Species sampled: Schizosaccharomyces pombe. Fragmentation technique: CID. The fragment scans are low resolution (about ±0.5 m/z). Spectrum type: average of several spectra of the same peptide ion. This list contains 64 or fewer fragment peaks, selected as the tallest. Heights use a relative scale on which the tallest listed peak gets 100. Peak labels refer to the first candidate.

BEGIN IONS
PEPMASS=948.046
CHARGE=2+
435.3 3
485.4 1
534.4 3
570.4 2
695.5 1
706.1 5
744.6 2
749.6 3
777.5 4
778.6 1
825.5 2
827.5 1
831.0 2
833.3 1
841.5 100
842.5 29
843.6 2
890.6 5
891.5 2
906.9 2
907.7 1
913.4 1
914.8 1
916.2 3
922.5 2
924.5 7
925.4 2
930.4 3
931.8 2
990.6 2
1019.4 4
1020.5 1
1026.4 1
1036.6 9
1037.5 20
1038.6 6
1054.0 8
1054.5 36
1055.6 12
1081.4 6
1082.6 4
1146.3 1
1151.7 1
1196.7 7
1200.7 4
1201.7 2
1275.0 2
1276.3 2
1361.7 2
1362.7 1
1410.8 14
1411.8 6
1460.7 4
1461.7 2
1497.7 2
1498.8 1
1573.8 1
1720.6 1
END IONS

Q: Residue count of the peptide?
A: Length: 17 residues.

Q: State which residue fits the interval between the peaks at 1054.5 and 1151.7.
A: That is a gap of 97.2, so it matches proline (P) (residue mass 97.1).

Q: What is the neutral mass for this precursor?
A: The calculation (m/z − 1.00728) × 2 returns 1894.077 Da.

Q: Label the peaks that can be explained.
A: y3 +LM(+15.99)R = 435.3; y4 +V = 534.4; y7 +PPL = 841.5; y10 +M(+15.99)VI = 1200.7; y12 +PI = 1410.8; y12 2+ = 706.1; y13 2+ +S = 749.6; b10 = 1054.5; b11 +P = 1151.7; b13 +PL = 1361.7; b9-NH3 = 924.5; b10-NH3 = 1037.5; b10-H2O or y9-NH3 = 1036.6; b9-NH3 iso1 = 925.4; b10-NH3 iso1 = 1038.6; b10 iso1 = 1055.6; y10 iso1 = 1201.7; b13 iso1 = 1362.7; y12 iso1 = 1411.8

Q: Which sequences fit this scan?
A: VINASPIM(+15.99)VIPPLVLM(+15.99)R
Match probability: 99%

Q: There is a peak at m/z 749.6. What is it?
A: That's y13 2+ at m/z 749.6, in other words the last 13 residues (SPIMVIPPLVLMR), charge 2+.